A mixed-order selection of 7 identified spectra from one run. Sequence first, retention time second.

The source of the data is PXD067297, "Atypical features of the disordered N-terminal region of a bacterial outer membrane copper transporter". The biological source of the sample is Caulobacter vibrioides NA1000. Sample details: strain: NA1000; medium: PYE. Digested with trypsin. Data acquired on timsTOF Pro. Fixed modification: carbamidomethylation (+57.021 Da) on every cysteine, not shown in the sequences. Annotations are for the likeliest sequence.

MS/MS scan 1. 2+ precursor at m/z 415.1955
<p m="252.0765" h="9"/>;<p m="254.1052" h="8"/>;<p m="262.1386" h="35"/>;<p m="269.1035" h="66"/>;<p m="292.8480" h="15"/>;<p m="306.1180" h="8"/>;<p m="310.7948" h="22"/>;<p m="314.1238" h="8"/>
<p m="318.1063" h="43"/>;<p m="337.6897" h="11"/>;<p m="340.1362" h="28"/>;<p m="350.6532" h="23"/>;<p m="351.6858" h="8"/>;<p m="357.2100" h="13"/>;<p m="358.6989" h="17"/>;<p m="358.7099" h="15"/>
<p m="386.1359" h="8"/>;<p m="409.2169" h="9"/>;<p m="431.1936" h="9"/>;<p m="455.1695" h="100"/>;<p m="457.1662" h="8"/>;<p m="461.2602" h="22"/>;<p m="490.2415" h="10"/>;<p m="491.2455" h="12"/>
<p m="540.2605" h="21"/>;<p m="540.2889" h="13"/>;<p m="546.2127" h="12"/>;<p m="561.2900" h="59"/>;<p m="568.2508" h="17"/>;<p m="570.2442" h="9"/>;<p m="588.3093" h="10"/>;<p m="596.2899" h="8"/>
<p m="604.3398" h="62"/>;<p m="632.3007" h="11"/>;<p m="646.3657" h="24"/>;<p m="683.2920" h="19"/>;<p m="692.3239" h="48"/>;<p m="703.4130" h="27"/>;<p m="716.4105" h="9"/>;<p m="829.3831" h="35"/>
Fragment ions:
* 262.1386 = y2 +DK
* 490.2415 = y4 +DI
* 561.2900 = y5 +A
* 692.3239 = y6 +M
* 269.1035 = b2 +HM
* 340.1362 = b3 +A
* 455.1695 = b4 +D
* 568.2508 = b5 +I
* 683.2920 = b6 +D
* 357.2100 = y3-H2O
* 540.2605 = a5
* 829.3831 = precursor
* 431.1936 = int(MADI)
Potential peptides:
  HMADIDK [secure]
RT (min): 14.3

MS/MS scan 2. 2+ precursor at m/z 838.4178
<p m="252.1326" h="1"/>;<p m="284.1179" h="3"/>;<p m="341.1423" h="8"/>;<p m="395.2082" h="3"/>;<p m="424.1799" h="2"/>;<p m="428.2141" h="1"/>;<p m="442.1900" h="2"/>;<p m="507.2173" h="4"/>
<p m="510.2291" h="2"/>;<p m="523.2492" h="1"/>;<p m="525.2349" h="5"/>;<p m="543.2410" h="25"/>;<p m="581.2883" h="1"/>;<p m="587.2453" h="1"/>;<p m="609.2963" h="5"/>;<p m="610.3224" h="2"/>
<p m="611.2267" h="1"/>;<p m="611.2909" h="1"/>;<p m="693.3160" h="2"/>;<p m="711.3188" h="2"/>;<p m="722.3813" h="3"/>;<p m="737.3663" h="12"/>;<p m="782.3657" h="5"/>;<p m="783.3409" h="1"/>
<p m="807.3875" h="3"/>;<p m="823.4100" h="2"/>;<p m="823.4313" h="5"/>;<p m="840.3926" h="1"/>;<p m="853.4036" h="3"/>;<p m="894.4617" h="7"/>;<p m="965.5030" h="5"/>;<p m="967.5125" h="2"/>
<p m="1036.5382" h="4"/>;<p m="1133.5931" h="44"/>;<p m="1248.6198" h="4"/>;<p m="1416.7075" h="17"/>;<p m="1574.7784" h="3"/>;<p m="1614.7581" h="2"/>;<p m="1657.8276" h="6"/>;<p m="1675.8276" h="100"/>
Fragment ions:
* 510.2291 = y4
* 609.2963 = y5 +V
* 722.3813 = y6 +I
* 823.4313 = y7 +T
* 894.4617 = y8 +A
* 965.5030 = y9 +A
* 1036.5382 = y10 +A
* 1133.5931 = y11 +P
* 1248.6198 = y12 +D
* 1416.7075 = y14 +PA
* 737.3663 = y15 2+ +G
* 1574.7784 = y16 +T
* 428.2141 = b5
* 543.2410 = b6 +D
* 782.3657 = b9 +PAA
* 853.4036 = b10 +A
* 693.3160 = b8-H2O
* 1675.8276 = precursor
* 341.1423 = int(GPAD)
* 523.2492 = int(PADPAA)
Potential peptides:
  TTGPADPAAATIVDGYR [secure]
RT (min): 31.5

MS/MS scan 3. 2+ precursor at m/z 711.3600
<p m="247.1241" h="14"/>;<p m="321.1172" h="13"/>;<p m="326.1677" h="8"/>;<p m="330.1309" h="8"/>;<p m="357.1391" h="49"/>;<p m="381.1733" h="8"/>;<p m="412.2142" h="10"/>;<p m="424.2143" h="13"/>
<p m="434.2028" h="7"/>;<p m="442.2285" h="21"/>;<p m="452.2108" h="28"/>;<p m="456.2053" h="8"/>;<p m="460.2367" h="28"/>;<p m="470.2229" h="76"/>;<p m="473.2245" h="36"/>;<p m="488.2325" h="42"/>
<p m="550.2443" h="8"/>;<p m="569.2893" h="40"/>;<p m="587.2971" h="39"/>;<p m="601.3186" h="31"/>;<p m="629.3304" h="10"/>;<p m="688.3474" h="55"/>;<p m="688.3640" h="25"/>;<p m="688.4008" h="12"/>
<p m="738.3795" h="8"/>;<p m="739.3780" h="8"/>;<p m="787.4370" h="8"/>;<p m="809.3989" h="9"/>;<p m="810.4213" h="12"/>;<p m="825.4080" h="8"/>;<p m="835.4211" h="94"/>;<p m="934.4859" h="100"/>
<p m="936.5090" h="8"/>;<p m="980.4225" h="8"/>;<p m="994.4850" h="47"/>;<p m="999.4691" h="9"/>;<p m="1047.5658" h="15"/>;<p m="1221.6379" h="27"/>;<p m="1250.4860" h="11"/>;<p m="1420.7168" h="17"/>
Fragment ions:
* 247.1241 = y2 +VE
* 473.2245 = y4 +PE
* 601.3186 = y5 +K
* 688.3474 = y6 +S
* 835.4211 = y7 +F
* 934.4859 = y8 +V
* 1047.5658 = y9 +I
* 1221.6379 = y11 +SS
* 488.2325 = b5
* 587.2971 = b6 +V
* 357.1391 = b4-H2O
* 470.2229 = b5-H2O
* 569.2893 = b6-H2O
* 629.3304 = b12-NH3 2+
* 460.2367 = a5
* 326.1677 = int(PEV)
* 442.2285 = int(SKPE)
Potential peptides:
  EASSIVFSKPEVE [secure]
RT (min): 31.1

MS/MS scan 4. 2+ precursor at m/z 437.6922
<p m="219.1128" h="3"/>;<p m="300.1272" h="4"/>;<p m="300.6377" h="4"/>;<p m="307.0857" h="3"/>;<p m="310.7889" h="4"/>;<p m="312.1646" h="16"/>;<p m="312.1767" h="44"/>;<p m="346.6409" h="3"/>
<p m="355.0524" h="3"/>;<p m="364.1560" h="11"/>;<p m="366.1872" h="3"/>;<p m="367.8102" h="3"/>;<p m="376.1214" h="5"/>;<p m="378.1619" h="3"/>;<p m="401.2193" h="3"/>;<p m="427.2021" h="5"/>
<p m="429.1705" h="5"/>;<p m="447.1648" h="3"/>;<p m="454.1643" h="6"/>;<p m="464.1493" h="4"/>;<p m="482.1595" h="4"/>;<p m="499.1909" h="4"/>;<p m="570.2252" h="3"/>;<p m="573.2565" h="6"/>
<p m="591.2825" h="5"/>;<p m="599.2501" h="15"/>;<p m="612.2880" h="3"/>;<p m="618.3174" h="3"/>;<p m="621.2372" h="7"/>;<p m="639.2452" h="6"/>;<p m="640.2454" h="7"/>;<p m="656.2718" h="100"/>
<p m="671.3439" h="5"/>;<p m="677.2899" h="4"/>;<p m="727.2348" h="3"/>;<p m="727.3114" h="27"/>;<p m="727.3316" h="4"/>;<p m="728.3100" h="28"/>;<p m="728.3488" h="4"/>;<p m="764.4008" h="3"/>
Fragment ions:
* 312.1767 = y2 +HR
* 427.2021 = y3 +D
* 599.2501 = y5 +GD
* 300.1272 = y5 2+
* 656.2718 = y6 +G
* 727.3114 = y7 +A
* 364.1560 = y7 2+
* 219.1128 = b2 +FA
* 639.2452 = y6-NH3
Potential peptides:
  FAGGDDHR [secure]
RT (min): 11.6

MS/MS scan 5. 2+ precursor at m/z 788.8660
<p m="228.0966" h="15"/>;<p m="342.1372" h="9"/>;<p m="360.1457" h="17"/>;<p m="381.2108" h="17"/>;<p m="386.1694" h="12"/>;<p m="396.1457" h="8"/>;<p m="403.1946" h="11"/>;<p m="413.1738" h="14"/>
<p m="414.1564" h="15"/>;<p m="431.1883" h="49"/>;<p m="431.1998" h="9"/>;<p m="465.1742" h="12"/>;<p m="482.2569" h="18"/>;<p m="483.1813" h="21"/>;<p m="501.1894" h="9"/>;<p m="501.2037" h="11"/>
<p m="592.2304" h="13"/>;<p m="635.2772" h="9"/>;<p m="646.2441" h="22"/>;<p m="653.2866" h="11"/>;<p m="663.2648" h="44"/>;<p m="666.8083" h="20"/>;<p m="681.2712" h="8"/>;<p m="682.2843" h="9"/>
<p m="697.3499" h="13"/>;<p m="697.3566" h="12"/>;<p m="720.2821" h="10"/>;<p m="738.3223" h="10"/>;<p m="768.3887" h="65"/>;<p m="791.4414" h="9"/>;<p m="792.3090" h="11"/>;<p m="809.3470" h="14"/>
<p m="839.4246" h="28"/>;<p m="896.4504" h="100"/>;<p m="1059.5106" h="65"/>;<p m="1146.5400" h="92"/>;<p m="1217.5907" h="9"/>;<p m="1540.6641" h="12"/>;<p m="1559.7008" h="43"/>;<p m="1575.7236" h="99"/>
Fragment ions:
* 381.2108 = y3 +SFK
* 482.2569 = y4 +T
* 697.3499 = y6 +SQ
* 768.3887 = y7 +A
* 839.4246 = y8 +A
* 896.4504 = y9 +G
* 1059.5106 = y10 +Y
* 1146.5400 = y11 +S
* 1217.5907 = y12 +A
* 360.1457 = b4
* 431.1883 = b5 +A
* 681.2712 = b7 +SY
* 809.3470 = b9 +GA
* 228.0966 = b3-H2O
* 342.1372 = b4-H2O
* 413.1738 = b5-H2O
* 414.1564 = b5-NH3
* 501.1894 = b6-NH3
* 663.2648 = b7-H2O
* 720.2821 = b8-H2O
* 792.3090 = b9-NH3
* 403.1946 = a5
* 653.2866 = a7
Potential peptides:
  SSANASYGAASQTSFK [secure]
RT (min): 20.7

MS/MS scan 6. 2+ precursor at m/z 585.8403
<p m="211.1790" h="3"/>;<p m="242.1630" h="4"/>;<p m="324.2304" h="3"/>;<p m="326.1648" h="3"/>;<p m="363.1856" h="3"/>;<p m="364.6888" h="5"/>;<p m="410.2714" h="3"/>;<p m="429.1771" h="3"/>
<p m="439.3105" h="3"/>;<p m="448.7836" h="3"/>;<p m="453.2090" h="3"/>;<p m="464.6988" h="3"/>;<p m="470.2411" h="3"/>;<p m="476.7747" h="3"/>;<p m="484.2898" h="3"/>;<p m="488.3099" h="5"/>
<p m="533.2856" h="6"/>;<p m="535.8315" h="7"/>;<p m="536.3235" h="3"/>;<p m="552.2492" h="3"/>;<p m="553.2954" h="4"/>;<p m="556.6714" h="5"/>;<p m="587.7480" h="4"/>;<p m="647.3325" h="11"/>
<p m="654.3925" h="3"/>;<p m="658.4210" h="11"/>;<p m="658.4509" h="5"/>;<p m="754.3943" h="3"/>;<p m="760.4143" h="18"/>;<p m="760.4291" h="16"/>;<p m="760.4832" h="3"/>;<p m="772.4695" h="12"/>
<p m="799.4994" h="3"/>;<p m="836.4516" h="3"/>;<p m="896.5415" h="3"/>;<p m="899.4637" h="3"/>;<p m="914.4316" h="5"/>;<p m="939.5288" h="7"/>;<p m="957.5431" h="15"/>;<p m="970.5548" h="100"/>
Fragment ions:
* 363.1856 = y3 +TDK
* 533.2856 = y5 +GL
* 647.3325 = y6 +N
* 760.4143 = y7 +I
* 970.5548 = y9 +PI
* 476.7747 = y9-H2O 2+
Potential peptides:
  TVPIINGLTDK [secure]
RT (min): 36.5

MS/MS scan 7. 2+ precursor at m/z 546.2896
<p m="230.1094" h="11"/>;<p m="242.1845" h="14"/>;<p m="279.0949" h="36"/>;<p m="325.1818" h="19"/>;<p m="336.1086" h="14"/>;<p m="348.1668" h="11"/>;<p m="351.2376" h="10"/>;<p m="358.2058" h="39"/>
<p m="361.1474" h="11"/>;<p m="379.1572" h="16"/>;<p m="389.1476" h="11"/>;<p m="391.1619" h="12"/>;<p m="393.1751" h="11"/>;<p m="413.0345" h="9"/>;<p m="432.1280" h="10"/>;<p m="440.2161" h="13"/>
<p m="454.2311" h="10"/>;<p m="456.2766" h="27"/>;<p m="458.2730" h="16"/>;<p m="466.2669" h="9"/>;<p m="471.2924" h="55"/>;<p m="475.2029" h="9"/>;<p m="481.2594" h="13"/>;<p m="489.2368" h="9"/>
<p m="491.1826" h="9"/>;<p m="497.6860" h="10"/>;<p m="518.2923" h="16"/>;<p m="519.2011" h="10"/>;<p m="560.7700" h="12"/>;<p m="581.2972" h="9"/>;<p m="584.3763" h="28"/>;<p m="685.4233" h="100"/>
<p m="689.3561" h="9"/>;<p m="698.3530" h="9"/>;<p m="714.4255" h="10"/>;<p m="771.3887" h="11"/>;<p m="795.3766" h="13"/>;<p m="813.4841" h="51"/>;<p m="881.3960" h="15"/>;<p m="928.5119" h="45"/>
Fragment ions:
* 230.1094 = y2 +PN
* 358.2058 = y3 +K
* 471.2924 = y4 +I
* 584.3763 = y5 +L
* 685.4233 = y6 +T
* 813.4841 = y8 +GA
* 928.5119 = y9 +D
* 279.0949 = b2 +YD
* 389.1476 = b4-H2O
* 242.1845 = int(IK)
Potential peptides:
  YDGATLIKPN [secure]
RT (min): 25.4